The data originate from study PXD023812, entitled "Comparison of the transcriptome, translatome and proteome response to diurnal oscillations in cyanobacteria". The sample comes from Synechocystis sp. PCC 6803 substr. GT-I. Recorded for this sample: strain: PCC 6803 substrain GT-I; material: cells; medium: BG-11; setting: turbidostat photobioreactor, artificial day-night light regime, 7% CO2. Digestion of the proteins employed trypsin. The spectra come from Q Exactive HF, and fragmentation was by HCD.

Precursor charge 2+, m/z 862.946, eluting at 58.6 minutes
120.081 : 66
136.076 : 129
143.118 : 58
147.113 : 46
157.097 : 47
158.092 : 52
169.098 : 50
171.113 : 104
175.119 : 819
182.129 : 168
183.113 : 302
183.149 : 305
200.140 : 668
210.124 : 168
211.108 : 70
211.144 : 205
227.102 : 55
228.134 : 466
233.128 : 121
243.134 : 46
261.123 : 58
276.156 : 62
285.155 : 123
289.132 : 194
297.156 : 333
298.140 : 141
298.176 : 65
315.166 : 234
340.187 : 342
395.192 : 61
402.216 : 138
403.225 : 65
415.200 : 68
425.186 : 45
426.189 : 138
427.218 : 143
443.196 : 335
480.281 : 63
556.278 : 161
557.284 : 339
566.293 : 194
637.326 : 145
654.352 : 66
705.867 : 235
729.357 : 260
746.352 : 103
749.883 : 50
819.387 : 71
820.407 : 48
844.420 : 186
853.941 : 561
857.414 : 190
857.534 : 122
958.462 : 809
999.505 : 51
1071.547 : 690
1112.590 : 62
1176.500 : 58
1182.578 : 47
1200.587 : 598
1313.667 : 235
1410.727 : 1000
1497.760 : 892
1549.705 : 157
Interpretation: QVSPLEITQYYLDR
Reliability: 0.99
PTMs: none
Chemical formula: C78H121N19O25
Monoisotopic mass: 1723.8781 Da
Share of listed intensity explained: 73%
Bond coverage: 10 of 13
Species: Synechocystis sp.
Observed mass: 1723.877 Da
Order taken from the database: Q1-V2, Y11-D13
Assignments: immonium Y = 136.076, y1-NH3 = 158.092, y1 = 175.119, PL-CO internal = 183.149, a2 = 200.140, b2-H2O = 210.124, b2-NH3 = 211.108, PL internal = 211.144, b2 = 228.134, LE internal = 243.134, b3-H2O = 297.156, b3-NH3 = 298.140, SPL internal = 298.176, b3 = 315.166, PLE internal = 340.187, b4-NH3 = 395.192, SPLE internal = 427.218, y4 = 566.293, b6-NH3 = 637.326, b6 = 654.352, y11++ = 705.867, y5 = 729.357, precursor-H2O++ = 853.941, y6 = 857.414, y7 = 958.462, y8 = 1071.547, y9-H2O = 1182.578, y9 = 1200.587, y10 = 1313.667, y11 = 1410.727, y12 = 1497.760